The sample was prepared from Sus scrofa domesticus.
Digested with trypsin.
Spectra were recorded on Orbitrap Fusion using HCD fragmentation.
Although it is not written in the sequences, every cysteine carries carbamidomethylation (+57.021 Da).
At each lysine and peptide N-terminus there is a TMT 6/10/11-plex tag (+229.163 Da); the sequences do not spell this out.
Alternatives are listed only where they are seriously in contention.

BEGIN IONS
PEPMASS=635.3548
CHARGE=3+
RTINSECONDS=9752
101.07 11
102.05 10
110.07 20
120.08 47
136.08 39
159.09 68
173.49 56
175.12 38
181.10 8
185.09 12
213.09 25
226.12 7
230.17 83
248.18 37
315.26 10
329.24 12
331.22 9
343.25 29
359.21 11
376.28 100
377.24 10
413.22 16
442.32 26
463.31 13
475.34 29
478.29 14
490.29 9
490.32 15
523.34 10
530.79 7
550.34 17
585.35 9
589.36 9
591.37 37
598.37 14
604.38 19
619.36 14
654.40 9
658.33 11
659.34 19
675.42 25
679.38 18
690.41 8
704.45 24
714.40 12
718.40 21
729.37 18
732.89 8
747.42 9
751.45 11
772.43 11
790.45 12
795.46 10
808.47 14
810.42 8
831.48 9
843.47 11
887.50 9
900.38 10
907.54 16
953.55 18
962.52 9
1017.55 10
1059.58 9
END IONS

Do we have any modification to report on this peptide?
Yes: oxidation on M2.

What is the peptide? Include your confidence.
LM[+15.9949]VELADPDAEVK (firm, 99%)

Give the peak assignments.
imm E 102.05
whole tag 230.17
a1 315.26
b1 343.25
y1 376.28
y2 475.34
b2 490.29
b3 589.36
y3 604.38
b4-64 654.40
y4 675.42
b4 718.40
y5-18 772.43
y5 790.45
b5 831.48
y6 887.50
b7-64 953.55
b7 1017.55

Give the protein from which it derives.
Myosin-binding protein C, cardiac-type (A0A8D1JYK6), residues 451 to 463; number of other genes with the same peptide: 26.

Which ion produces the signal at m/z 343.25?
That peak, m/z 343.25, is b1: the first residue (L), charge 1+.

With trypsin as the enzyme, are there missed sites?
No site was missed.

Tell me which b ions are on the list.
b1, b2, b3, b4, b5 and b7.